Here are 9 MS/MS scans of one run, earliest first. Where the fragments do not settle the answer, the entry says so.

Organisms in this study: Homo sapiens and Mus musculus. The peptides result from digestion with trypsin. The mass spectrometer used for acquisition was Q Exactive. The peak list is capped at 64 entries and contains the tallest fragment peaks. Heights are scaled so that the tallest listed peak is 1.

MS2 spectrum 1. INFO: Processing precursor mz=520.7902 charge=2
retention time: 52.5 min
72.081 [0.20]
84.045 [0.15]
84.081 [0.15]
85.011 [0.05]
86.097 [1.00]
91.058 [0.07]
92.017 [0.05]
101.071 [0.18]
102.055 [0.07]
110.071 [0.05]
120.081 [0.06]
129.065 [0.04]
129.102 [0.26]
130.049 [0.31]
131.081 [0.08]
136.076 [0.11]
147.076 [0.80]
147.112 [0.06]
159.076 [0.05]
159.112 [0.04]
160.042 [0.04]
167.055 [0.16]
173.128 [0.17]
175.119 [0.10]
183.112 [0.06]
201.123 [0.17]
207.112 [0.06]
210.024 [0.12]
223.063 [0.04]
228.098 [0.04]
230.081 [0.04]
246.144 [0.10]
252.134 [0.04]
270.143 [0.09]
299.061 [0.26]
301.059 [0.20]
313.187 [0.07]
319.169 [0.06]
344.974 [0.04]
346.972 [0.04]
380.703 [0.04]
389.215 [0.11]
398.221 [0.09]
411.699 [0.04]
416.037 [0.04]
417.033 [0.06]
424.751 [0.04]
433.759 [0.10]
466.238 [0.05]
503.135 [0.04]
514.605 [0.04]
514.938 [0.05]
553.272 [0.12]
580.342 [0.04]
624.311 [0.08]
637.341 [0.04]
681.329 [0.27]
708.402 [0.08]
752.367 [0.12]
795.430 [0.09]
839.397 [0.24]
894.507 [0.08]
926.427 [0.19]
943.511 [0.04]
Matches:
  PSKGPLQSVQ (secure, 99%)
Termini: one end was not made by the enzyme | Order not fixed by the main ion series: S2-K3, G4-L6
What each peak is: 147.076 y1 | 246.144 y2 | 943.511 y9 | 313.187 b3 | 580.342 b6 | 708.402 b7 | 795.430 b8 | 398.221 b8(2+) | 894.507 b9 | 129.065 y1-H2O | 130.049 y1-NH3 | 389.215 b8-H2O(2+) | 72.081 imm. V | 84.045 imm. Q-NH3 | 84.081 imm. K-NH3 | 86.097 imm. L/I | 101.071 imm. Q

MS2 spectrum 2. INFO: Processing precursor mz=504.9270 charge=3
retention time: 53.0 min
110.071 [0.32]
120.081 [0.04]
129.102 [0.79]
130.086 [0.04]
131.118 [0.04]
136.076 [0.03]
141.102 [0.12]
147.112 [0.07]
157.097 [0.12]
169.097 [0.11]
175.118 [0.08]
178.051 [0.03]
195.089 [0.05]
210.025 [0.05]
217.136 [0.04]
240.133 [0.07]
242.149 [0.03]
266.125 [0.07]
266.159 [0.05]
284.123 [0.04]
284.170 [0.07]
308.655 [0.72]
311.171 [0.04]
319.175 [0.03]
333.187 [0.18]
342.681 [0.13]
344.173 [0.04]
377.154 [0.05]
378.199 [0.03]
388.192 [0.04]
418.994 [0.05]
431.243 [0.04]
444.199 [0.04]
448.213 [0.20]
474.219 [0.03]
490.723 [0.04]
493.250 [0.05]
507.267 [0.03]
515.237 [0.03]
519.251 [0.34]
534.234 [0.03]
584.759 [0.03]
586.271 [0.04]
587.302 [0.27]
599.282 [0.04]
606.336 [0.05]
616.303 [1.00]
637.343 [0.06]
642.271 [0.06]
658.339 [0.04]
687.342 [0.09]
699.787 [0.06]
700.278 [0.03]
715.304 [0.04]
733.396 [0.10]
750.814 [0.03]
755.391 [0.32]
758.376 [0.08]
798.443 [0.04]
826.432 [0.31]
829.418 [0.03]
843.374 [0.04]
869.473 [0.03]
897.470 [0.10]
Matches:
  KTDELPAAAPADSAR (secure, 99%)
Protein match: Clustered mitochondria protein homolog (Cluh, A0A0R4J140) | Position in protein: 4-18 | Termini: one end was not made by the enzyme | Order not fixed by the main ion series: K1-E4, S13-A14
What each peak is: 175.118 y1 | 333.187 y3 | 448.213 y4 | 519.251 y5 | 616.303 y6 | 308.655 y6(2+) | 687.342 y7 | 344.173 y7(2+) | 758.376 y8 | 829.418 y9 | 474.219 b4 | 587.302 b5 | 342.681 b6(2+) | 755.391 b7 | 378.199 b7(2+) | 826.432 b8 | 897.470 b9 | 599.282 y6-NH3 | 869.473 a9 | 141.102 internal PA-CO | 169.097 internal PA | 240.133 internal PAA | 284.123 internal PAD | 311.171 internal PAAA

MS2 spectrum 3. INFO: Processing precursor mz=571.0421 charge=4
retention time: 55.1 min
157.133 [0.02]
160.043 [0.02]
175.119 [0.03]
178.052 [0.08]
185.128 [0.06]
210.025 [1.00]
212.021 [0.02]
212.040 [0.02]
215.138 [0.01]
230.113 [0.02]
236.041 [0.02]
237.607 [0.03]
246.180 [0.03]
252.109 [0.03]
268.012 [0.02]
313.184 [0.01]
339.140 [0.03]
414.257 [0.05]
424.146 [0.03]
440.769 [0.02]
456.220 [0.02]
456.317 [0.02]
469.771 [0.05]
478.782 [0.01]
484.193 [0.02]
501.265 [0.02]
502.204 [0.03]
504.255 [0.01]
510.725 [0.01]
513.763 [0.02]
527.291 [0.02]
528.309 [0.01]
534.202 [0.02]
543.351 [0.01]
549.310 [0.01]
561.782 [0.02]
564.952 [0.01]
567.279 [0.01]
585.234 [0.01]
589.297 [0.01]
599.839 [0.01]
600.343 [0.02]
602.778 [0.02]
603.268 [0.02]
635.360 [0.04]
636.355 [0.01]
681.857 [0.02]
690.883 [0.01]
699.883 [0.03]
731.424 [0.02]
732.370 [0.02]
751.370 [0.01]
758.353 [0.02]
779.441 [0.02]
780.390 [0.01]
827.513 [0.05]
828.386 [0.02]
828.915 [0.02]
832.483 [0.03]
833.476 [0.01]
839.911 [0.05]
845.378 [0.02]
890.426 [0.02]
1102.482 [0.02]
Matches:
  VKAQTPPGPSLSGSKSPC(cam)PQEK at M+1 (favoured, 65%)
What each peak is: 501.265 y4 | 758.353 y6 | 845.378 y7 | 602.778 y11(2+) | 751.370 y14(2+) | 528.309 b5 | 313.184 b6(2+) | 779.441 b8

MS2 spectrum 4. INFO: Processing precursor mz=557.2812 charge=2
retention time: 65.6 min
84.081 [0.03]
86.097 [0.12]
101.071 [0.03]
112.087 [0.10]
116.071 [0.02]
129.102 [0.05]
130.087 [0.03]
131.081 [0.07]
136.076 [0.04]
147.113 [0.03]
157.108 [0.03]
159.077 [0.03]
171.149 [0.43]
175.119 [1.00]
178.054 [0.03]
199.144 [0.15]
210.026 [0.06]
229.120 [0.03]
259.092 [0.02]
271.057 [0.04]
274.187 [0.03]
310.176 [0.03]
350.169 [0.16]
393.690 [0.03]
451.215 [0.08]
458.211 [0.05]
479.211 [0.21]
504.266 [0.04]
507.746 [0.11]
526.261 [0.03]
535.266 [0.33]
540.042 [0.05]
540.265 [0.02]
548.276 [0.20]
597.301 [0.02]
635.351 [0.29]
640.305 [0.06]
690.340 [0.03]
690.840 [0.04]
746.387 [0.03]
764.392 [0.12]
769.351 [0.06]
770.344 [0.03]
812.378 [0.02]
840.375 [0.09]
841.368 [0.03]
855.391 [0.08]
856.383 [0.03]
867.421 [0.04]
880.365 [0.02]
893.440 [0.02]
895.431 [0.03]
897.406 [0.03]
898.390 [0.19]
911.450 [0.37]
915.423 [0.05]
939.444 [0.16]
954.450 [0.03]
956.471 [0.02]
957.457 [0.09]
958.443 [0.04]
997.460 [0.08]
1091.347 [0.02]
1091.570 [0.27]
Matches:
  VVEEPYTVR and a sodium ion in place of a proton (+21.982 Da), position not fixed by the fragments (probable, 90%)
What each peak is: 175.119 y1 | 274.187 y2 | 635.351 y5 | 764.392 y6 | 915.423 y7 | 458.211 y7(2+) | 507.746 y8(2+) | 199.144 b2 | 350.169 b3 | 479.211 b4 | 840.375 b7 | 939.444 b8 | 157.108 y1-H2O | 746.387 y6-H2O | 897.406 y7-H2O | 898.390 y7-NH3 | 997.460 y8-NH3 | 171.149 a2 | 451.215 a4 | 812.378 a7 | 911.450 a8 | 548.276 prec-H2O(2+) | 112.087 imm. R-NH3 | 136.076 imm. Y

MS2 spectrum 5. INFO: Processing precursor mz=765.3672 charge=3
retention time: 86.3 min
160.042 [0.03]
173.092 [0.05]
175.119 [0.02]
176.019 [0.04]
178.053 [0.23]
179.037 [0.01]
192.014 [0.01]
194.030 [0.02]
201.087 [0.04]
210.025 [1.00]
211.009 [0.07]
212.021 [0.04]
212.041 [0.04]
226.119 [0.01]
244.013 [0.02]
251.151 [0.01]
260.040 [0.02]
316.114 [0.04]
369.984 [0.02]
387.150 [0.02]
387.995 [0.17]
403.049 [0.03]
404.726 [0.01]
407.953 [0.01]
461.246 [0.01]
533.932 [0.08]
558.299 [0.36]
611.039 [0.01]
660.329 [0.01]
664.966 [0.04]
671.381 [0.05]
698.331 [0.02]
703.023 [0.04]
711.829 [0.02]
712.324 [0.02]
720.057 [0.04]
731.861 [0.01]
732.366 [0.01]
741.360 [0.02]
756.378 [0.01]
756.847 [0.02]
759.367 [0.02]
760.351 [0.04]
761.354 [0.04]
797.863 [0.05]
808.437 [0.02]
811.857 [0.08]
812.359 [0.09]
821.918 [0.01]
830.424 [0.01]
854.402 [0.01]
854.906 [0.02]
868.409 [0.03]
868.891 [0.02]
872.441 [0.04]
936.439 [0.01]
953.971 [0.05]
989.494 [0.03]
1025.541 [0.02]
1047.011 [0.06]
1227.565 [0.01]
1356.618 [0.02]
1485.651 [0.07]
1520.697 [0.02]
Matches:
  AEDAYTSRLGYEEHIPGQTR at M+1 (secure, 99%)
Order not fixed by the main ion series: A1-E2, S7-Y11, G17-T19
What each peak is: 175.119 y1 | 461.246 y4 | 558.299 y5 | 671.381 y6 | 808.437 y7 | 404.726 y7(2+) | 821.918 y14(2+) | 872.441 y15(2+) | 953.971 y16(2+) | 989.494 y17(2+) | 1047.011 y18(2+) | 201.087 b2 | 316.114 b3 | 387.150 b4 | 1227.565 b11 | 1356.618 b12 | 1485.651 b13 | 811.857 b14(2+) | 868.409 b15(2+) | 936.439 b17-H2O(2+) | 173.092 a2 | 812.359 b14(2+) 13C

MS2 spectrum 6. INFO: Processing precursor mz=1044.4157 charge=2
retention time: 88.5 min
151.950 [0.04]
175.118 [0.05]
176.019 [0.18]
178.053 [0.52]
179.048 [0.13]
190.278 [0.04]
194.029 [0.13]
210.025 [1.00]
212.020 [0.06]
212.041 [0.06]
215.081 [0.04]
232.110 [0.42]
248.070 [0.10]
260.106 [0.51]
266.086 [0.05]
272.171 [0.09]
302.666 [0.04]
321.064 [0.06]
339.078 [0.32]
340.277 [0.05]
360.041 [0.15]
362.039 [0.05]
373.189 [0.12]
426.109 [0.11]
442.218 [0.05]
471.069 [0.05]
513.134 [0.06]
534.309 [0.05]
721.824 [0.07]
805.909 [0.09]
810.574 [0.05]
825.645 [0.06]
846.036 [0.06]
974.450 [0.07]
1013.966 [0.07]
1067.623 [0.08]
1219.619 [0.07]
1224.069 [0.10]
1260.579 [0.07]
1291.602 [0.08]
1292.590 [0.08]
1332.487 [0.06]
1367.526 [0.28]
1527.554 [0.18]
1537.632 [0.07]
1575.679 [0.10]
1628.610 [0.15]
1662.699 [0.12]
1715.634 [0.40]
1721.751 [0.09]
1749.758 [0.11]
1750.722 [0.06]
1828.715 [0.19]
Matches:
  C(cam)VISTC(cam)PRPLC(cam)C(cam)ASSC(cam)C(cam) (secure, 99%)
Termini: one end was not made by the enzyme | Order not fixed by the main ion series: C1-V2, P7-R8, P9-A13
What each peak is: 179.048 y1 | 339.078 y2 | 426.109 y3 | 513.134 y4 | 1367.526 y11 | 1527.554 y12 | 1628.610 y13 | 1715.634 y14 | 1828.715 y15 | 260.106 b2 | 373.189 b3 | 974.450 b8 | 1575.679 b13 | 1662.699 b14 | 1749.758 b15 | 321.064 y2-H2O | 232.110 a2 | 1721.751 a15 | 248.070 internal SC(cam)

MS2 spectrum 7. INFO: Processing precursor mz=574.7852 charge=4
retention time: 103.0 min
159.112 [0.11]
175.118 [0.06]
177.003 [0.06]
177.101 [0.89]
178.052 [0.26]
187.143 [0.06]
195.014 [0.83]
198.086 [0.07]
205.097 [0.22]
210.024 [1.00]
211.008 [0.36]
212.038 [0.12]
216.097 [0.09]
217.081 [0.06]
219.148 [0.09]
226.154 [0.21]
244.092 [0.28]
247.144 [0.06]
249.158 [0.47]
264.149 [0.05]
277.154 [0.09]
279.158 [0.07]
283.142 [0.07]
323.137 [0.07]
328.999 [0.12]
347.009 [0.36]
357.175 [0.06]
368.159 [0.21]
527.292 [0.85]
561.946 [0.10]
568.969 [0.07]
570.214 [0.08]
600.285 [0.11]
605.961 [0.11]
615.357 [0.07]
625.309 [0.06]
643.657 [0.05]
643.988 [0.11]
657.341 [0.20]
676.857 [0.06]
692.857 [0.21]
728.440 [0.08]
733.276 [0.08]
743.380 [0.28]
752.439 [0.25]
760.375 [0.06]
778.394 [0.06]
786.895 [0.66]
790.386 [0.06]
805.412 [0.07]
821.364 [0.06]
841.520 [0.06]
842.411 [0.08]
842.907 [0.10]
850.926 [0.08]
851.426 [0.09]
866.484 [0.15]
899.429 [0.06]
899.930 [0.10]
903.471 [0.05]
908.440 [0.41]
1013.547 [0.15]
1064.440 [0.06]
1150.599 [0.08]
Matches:
  GFYLN(deam)QSTAYHFNPKPASPR (probable, 90%)
  GFYLNQ(deam)STAYHFNPKPASPR (outside chance, 10%)
Localization is not certain.
Order not fixed by the main ion series: G1-F2, P16-P19
What each peak is, assuming the first: 175.118 y1 | 527.292 y5 | 264.149 y5(2+) | 752.439 y7 | 866.484 y8 | 1013.547 y9 | 1150.599 y10 | 657.341 y11(2+) | 692.857 y12(2+) | 743.380 y13(2+) | 786.895 y14(2+) | 850.926 y15(2+) | 908.440 y16(2+) | 605.961 y16(3+) | 643.657 y17(3+) | 205.097 b2 | 368.159 b3 | 821.364 b14(2+) | 842.411 y15-NH3(2+) | 899.429 y16-H2O(2+) | 899.930 y16-NH3(2+) | 177.101 a2 | 198.086 internal QS-H2O | 216.097 internal QS | 226.154 internal PK | 244.092 internal N(deam)Q | 249.158 internal YL-CO | 277.154 internal YL | 357.175 internal LN(deam)Q | 643.988 y17(3+) 13C | 842.907 y15-NH3(2+) 13C | 851.426 y15(2+) 13C

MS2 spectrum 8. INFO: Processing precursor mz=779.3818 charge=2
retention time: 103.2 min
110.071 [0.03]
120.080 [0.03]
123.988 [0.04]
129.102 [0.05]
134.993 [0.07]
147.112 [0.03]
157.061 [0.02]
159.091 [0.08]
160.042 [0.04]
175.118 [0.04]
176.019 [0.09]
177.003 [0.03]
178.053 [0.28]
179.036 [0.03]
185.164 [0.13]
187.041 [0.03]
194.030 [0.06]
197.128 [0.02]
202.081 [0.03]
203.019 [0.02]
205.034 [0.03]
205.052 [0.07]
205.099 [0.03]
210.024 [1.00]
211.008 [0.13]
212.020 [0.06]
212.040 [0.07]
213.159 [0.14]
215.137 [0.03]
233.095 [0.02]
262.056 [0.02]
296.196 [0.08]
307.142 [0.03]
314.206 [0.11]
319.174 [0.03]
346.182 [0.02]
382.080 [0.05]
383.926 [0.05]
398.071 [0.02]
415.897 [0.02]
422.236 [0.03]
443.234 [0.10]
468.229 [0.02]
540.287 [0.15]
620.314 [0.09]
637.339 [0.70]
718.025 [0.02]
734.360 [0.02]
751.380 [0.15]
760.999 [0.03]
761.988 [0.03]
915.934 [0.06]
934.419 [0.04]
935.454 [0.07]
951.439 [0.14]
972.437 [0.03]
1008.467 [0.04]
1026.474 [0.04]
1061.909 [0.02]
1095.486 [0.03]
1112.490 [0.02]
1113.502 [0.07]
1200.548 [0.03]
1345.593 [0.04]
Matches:
  VLTMSGW(diox)NPPPGNR (probable, 85%)
Order not fixed by the main ion series: V1-L2, G6-W7, G12-N13
What each peak is: 175.118 y1 | 346.182 y3 | 443.234 y4 | 540.287 y5 | 637.339 y6 | 751.380 y7 | 1026.474 y9 | 1113.502 y10 | 1345.593 y12 | 213.159 b2 | 314.206 b3 | 620.314 y6-NH3 | 734.360 y7-NH3 | 1095.486 y10-H2O | 296.196 b3-H2O | 185.164 a2 | 159.091 imm. W

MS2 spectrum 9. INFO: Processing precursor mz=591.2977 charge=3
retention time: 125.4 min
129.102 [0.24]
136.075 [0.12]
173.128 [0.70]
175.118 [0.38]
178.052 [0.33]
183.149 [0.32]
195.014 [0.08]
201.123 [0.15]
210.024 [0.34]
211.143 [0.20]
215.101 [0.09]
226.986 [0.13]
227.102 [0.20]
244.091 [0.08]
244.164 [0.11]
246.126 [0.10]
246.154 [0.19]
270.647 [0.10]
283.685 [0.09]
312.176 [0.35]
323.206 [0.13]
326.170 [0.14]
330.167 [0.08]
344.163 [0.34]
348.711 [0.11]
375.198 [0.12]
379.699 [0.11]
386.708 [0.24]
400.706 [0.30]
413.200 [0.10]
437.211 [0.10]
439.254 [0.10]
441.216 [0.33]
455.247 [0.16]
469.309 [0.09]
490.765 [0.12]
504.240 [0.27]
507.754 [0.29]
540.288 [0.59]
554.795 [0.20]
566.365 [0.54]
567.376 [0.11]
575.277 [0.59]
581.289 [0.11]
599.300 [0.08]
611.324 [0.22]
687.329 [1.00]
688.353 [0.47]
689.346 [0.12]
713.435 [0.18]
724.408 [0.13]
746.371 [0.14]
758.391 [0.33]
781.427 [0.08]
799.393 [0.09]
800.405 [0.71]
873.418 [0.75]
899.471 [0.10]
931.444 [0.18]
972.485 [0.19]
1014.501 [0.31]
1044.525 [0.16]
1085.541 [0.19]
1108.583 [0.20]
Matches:
  C(cam)LRQELVDAFVEHR (probable, 90%)
Termini: one end was not made by the enzyme | Order not fixed by the main ion series: C1-E5
What each peak is: 175.118 y1 | 312.176 y2 | 441.216 y3 | 540.288 y4 | 270.647 y4(2+) | 758.391 y6 | 379.699 y6(2+) | 873.418 y7 | 437.211 y7(2+) | 972.485 y8 | 687.329 b5 | 344.163 b5(2+) | 800.405 b6 | 400.706 b6(2+) | 899.471 b7 | 1014.501 b8 | 507.754 b8(2+) | 1085.541 b9 | 799.393 b13(2+) | 599.300 y10-NH3(2+) | 413.200 b3-NH3 | 246.126 a2 | 215.101 internal VD